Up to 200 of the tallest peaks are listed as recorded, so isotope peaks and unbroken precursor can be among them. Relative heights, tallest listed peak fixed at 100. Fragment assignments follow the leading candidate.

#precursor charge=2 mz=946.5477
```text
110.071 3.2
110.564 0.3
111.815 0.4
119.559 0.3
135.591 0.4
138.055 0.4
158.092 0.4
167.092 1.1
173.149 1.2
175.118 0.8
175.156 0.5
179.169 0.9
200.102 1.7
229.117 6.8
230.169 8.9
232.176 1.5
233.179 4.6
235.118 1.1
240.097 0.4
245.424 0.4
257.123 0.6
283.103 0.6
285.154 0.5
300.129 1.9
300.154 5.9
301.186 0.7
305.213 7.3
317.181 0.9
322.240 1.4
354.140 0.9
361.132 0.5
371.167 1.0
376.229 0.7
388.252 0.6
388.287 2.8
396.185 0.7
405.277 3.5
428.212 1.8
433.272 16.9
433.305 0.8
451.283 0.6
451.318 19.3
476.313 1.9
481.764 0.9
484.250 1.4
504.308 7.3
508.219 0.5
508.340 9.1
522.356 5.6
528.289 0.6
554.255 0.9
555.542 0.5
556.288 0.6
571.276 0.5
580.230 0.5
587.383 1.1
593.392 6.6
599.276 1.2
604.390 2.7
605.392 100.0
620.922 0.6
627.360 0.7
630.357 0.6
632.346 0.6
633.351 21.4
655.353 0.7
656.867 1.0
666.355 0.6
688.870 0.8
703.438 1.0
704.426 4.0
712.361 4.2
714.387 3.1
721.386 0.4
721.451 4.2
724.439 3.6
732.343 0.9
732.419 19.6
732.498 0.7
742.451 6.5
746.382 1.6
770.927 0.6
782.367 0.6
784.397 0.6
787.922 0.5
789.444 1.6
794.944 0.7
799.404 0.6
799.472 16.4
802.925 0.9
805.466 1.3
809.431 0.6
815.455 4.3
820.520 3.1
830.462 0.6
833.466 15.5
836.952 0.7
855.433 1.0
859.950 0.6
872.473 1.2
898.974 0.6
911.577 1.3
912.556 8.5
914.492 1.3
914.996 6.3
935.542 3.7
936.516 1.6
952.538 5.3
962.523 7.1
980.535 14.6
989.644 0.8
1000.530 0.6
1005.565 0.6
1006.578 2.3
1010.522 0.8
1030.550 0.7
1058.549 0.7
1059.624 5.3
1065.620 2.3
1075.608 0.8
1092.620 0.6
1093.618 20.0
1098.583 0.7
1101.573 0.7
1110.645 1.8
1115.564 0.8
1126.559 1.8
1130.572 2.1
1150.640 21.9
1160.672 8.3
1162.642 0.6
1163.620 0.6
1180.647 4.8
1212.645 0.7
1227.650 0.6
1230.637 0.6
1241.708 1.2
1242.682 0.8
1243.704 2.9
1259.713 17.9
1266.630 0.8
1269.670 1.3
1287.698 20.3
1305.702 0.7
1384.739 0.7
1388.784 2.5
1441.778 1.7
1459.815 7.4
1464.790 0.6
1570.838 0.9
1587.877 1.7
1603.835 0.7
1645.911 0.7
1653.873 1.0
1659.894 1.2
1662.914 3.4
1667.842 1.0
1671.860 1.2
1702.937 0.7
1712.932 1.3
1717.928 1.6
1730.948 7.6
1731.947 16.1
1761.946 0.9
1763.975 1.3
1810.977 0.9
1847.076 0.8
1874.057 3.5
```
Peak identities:
451.32 y1
508.34 y2
605.39 y3
742.45 y4
799.47 y5
912.56 y6
1059.62 y7
1160.67 y8
1388.78 y10
1459.82 y11
433.27 b1
504.31 b2
633.35 b3
732.42 b4
833.47 b5
980.54 b6
1093.62 b7
1150.64 b8
1287.70 b9
1384.74 b10
1441.78 b11
721.39 b11^2+
433.31 y1-18
587.38 y3-18
724.44 y4-18
815.46 b5-18
962.52 b6-18
1075.61 b7-18
405.28 a1
476.31 a2
704.43 a4
805.47 a5
952.54 a6
1065.62 a7
229.12 int EV
235.12 int HP
300.15 int AEV
110.07 immonium H
305.21 cleaved tag
Candidate sequences:
* [+304.2071]-QAEVTFLGHPGK[+304.2071], almost certain
Modified residues: a TMTpro tag on the N-terminus and a TMTpro tag on K12
Error: -0.2 ppm
Backbone bonds with an ion: 11 of 11
Protein match: Nidogen-1 (Nid1, P10493)
Organism: Mus musculus
Precursor neutral mass: 1891.081 Da

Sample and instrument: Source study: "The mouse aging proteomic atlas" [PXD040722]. The sample was obtained from Mus musculus. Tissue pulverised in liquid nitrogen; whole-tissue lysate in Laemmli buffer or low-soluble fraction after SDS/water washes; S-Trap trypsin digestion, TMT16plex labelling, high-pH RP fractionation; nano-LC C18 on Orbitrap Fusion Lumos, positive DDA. Experimental condition: strain: C57BL/6J; genotype: wild type; mixed in run: ages 6, 15, 24 and 30 months. Digestion enzyme: trypsin. Run on Orbitrap Fusion Lumos.